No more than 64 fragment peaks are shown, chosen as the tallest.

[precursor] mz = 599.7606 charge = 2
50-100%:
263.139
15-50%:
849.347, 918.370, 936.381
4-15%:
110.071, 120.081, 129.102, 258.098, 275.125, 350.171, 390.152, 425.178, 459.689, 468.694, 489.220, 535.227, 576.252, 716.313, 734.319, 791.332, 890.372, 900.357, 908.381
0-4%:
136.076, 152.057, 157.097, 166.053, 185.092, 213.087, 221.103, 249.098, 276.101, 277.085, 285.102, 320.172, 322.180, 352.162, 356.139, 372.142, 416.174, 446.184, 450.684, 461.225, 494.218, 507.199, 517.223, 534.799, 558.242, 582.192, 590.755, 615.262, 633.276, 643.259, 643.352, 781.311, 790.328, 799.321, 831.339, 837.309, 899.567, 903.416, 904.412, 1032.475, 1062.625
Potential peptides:
1. HHDVSGTDSPF, confident
Mods: none; Monoisotopic mass: 1197.5051 Da; Cleavages seen: 9 of 10; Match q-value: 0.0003; Taxon: Homo sapiens; Precursor neutral mass: 1197.507 Da
Peaks accounted for: 263.139 -> y2; 350.171 -> y3; 275.125 -> b2; 390.152 -> b3; 489.220 -> b4; 576.252 -> b5; 633.276 -> b6; 734.319 -> b7; 849.347 -> b8; 425.178 -> b8++; 936.381 -> b9; 468.694 -> b9++; 517.223 -> b10++; 372.142 -> b3-H2O; 558.242 -> b5-H2O; 615.262 -> b6-H2O; 716.313 -> b7-H2O; 831.339 -> b8-H2O; 416.174 -> b8-H2O++; 918.370 -> b9-H2O; 459.689 -> b9-H2O++; 461.225 -> a4; 908.381 -> a9; 590.755 -> precursor-H2O++; 157.097 -> int SP-CO; 185.092 -> int SP; 352.162 -> int HDV; 110.071 -> H immonium; 120.081 -> F immonium

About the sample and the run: This one is from Homo sapiens. The sample: extract: HLA-I bound peptides (immunoprecipitation). No protease was used to prepare these peptides. Acquired on Orbitrap Fusion Lumos with HCD.